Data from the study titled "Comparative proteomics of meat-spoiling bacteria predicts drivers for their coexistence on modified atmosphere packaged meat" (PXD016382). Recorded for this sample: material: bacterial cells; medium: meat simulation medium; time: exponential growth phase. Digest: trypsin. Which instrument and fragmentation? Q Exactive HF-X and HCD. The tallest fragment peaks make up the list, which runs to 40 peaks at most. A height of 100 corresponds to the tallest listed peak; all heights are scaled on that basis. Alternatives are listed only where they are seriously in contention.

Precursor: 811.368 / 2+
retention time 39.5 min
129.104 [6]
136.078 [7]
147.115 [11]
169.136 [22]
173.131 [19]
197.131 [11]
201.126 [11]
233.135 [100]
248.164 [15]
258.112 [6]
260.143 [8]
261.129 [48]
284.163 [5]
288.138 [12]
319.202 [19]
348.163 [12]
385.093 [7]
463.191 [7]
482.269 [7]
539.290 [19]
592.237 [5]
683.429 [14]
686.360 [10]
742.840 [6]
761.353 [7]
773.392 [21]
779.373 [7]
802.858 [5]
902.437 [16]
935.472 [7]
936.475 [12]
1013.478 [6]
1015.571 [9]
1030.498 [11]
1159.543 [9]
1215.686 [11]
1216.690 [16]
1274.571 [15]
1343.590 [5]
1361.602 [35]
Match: M(+15.99)LSDEQESFGYATK
Chance of being right: 0.99
PTMs: oxidation on M1
Molecular formula: C69H104N16O27S
Explained intensity: 76%
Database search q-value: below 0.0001
Observed mass: 1620.721 Da
Residues whose order the peaks leave open: M1-L2
Ion assignments: 129.104 = y(1)-H2O | 136.078 = imm Y | 147.115 = y(1) | 173.131 = internal LS-CO | 197.131 = b(2)-CH4SO | 201.126 = internal LS | 233.135 = a(2) | 248.164 = y(2) | 258.112 = internal EQ | 261.129 = b(2) | 284.163 = b(3)-CH4SO | 319.202 = y(3) | 348.163 = b(3) | 463.191 = b(4) | 482.269 = y(4) | 539.290 = y(5) | 592.237 = b(5) | 686.360 = y(6) | 773.392 = y(7) | 802.858 = parent-NH3++ | 902.437 = y(8) | 1013.478 = y(9)-NH3 | 1030.498 = y(9) | 1159.543 = y(10) | 1274.571 = y(11) | 1343.590 = y(12)-H2O | 1361.602 = y(12)